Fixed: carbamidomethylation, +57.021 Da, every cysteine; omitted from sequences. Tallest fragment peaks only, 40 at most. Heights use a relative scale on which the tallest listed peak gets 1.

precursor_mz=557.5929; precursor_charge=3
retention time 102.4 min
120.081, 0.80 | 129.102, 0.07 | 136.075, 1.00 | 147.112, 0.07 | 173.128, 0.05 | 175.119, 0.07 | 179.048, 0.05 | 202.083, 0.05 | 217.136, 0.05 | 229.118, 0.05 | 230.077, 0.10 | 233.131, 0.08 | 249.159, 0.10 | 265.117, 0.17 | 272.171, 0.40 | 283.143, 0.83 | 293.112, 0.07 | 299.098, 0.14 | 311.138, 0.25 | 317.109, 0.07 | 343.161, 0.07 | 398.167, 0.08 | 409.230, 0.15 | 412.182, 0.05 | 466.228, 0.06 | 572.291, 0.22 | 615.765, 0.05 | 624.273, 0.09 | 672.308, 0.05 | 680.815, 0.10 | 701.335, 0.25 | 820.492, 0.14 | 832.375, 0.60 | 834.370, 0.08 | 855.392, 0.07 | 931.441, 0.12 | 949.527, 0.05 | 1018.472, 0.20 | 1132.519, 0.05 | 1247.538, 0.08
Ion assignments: 175.119 (y1+ +R) | 272.171 (y2+ +P) | 409.230 (y3+ +H) | 572.291 (y4+ +Y) | 701.335 (y5+ +E) | 832.375 (y6+ +M) | 931.441 (y7+ +V) | 466.228 (y7++) | 1018.472 (y8+ +S) | 1132.519 (y9+ +N) | 1247.538 (y10+ +N[+0.9840]) | 624.273 (y10++) | 680.815 (y11++ +L) | 311.138 (b2+ +FY) | 615.765 (y10-NH3++) | 672.308 (y11-NH3++) | 283.143 (a2+) | 202.083 (NS internal) | 229.118 (LN[+0.9840] internal) | 230.077 (N[+0.9840]N internal) | 265.117 (EY-CO internal) | 293.112 (EY internal) | 299.098 (N[+0.9840]NS-H2O internal) | 317.109 (N[+0.9840]NS internal) | 343.161 (LN[+0.9840]N internal) | 120.081 (immonium F) | 136.075 (immonium Y)
Rank 1: FYLN[+0.9840]NSVMEYHPR (prob. 90%); FYLNN[+0.9840]SVMEYHPR (prob. 5%)
Same sequence; the site is what is uncertain.
Error: +0.6 ppm
Precursor neutral mass: 1669.757 Da

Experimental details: The biological source of the sample is Homo sapiens. Experimental condition: strain: K562; treatment: none (nuclear proteome); extract: nuclear extract, FASP digest; method: label-free, SAX fractionation; fraction: SAX pH 5. Digestion enzyme: trypsin. Fragmentation used: HCD.